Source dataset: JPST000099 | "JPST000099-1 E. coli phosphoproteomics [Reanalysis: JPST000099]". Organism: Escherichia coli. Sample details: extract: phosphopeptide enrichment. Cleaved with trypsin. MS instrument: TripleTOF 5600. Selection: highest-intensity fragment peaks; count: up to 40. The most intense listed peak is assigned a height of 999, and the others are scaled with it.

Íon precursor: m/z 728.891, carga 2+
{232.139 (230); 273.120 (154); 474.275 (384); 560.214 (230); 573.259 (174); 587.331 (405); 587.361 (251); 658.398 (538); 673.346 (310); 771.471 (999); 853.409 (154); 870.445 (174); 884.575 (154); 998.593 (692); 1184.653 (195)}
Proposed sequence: GNTGENLLALLEGR [0.99]
Modified residues: none | Chemical formula: C61H105N19O22 | Calculated mass: 1455.7682 Da | Bond coverage: 7 of 13 | Source protein: Small ribosomal subunit protein uS4 (rpsD, P0A7W0) | Protein positions: 84-97 | Observed mass: 1455.767 Da | Residues whose order the peaks leave open: G1-T3, G4-E5, N6-L7, L11-E12, G13-R14
Fragment matches: [(232.139, "y2"), (474.275, "y4"), (587.361, "y5"), (658.398, "y6"), (771.471, "y7"), (998.593, "y9"), (1184.653, "y11"), (273.120, "b3"), (870.445, "b9"), (853.409, "b9-NH3")]